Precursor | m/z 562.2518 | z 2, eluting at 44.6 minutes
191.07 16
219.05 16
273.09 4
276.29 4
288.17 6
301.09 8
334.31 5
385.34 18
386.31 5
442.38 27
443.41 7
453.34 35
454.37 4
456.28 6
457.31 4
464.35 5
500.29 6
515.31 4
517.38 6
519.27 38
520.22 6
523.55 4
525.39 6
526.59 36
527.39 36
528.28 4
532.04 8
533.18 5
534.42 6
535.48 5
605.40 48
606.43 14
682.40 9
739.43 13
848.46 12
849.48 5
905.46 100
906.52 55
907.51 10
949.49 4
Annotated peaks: 288.17 y2 +LR; 385.34 y3 +P; 442.38 y4 +G; 605.40 y5 +Y; 848.46 y6 +Y(+79.97); 905.46 y7 +G; 453.34 y7++; 526.59 y8++ +F; 219.05 b2 +AF; 276.29 b3 +G; 519.27 b4 +Y(+79.97); 682.40 b5 +Y; 739.43 b6 +G; 949.49 b8 +PL; 191.07 a2; 386.31 y3 isotope; 443.41 y4 isotope; 520.22 b4 isotope; 606.43 y5 isotope; 849.48 y6 isotope; 906.52 y7 isotope
Call: AFGY(+79.97)YGPLR
Confidence: secure
PTMs: phosphorylation on Y4
Molecular formula: C51H71N12O15P
Calculated mass: 1122.4899 Da
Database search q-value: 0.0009
From protein: Serine/arginine-rich splicing factor 3 (SRSF3, P84103)
Position in protein: 29-37

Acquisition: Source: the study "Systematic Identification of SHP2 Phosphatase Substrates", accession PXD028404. Biological source: Homo sapiens. Recorded for this sample: strain: HEK293 SHP2 knockout; material: cells; genotype: SHP2 C459S/D425A substrate-trapping mutant; treatment: EGF; extract: global, PT66 phosphotyrosine antibody and PolyMAC enrichment. For digestion, trypsin was used. The fragmentation method was CID, and the measurements were made on LTQ Orbitrap Velos. Expect fragment mass errors of up to 0.5 m/z.